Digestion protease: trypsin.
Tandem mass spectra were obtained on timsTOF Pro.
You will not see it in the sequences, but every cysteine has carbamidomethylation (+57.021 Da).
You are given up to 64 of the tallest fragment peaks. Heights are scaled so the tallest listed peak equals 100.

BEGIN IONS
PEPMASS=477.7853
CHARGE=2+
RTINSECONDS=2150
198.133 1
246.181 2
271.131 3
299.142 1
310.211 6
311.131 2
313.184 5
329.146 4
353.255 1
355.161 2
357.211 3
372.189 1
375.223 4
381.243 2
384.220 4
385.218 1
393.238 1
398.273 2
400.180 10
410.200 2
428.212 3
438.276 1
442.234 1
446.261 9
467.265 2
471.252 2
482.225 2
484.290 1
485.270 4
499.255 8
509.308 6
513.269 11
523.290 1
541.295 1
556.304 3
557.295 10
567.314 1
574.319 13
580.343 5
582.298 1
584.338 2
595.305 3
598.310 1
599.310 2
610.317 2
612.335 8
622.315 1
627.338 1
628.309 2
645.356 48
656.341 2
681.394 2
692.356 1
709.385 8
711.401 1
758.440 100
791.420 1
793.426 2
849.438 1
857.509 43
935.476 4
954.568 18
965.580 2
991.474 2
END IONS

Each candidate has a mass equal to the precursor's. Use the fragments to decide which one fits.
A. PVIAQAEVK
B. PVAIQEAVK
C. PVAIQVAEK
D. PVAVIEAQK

Candidate A. Ion types: b and y; matched: 11 for A, 8 for B, 6 for C and 2 for D.

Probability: 99%
Interpreted peaks:
mz,ion
246.18,y2+
375.22,y3+
446.26,y4+
574.32,y5+
645.36,y6+
758.44,y7+
857.51,y8+
310.21,b3+
509.31,b5+
580.34,b6+
709.39,b7+
357.21,y3-H2O+
556.30,y5-H2O+
557.30,y5-NH3+
692.36,b7-NH3+
681.39,a7+
313.18,internal-IAQ
329.15,internal-QAE
400.18,internal-AQAE
428.21,internal-QAEV